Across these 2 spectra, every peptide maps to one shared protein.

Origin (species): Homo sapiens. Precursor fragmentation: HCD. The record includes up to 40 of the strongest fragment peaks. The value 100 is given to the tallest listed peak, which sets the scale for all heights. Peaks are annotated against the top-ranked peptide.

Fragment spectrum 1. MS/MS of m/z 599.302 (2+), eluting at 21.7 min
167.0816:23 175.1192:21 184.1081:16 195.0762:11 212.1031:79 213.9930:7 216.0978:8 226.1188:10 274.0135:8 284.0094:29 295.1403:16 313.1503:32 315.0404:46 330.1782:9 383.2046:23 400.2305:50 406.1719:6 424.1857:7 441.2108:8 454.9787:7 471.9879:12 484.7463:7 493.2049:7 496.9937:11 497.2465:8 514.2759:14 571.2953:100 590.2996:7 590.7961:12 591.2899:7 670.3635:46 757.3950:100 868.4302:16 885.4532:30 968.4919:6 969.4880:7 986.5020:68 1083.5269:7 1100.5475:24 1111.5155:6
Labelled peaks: 175.12: y1 | 400.23: y3 | 514.28: y4 | 571.30: y5 | 670.36: y6 | 757.40: y7 | 885.45: y8 | 986.50: y9 | 1100.55: y10 | 212.10: b2 | 313.15: b3 | 441.21: b4 | 383.20: y3-NH3 | 497.25: y4-NH3 | 868.43: y8-NH3 | 968.49: y9-H2O | 484.75: y9-H2O^2 | 1083.53: y10-NH3 | 195.08: b2-NH3 | 295.14: b3-H2O | 424.19: b4-NH3 | 184.11: a2 | 590.30: parent-H2O^2 | 216.10: internal NT | 226.12: internal PQ | 969.49: y9-H2O isotope
Best hit: PNTQSVGNPQR
Probability correct: 99%
Close rivals: n/a

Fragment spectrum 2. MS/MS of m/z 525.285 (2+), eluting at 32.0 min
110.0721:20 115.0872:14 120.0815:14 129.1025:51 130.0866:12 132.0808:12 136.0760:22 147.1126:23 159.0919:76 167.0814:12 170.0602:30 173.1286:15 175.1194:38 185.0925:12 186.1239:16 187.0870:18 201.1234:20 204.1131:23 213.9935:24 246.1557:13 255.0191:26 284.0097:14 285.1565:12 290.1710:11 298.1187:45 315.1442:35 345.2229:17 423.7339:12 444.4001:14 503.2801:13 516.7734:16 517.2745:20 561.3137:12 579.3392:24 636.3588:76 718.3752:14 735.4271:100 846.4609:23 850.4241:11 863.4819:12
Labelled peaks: 175.12: y1 | 246.16: y2 | 345.22: y3 | 579.34: y5 | 290.17: y5^2 | 636.36: y6 | 735.43: y7 | 863.48: y8 | 315.14: b2 | 846.46: y8-NH3 | 423.73: y8-NH3^2 | 298.12: b2-NH3 | 516.77: parent-NH3^2 | 285.16: internal QVG | 110.07: imm H | 159.09: imm W | 517.27: parent-NH3^2 isotope
Best hit: WQVGPHVAR
Probability correct: 99%
Close rivals: n/a

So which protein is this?
GTPase Era, mitochondrial (ERAL1, O75616).

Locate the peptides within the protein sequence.
WQVGPHVAR (19-27), PNTQSVGNPQR (286-296).

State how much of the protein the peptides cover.
They account for 20 of the protein's 437 residues (5%).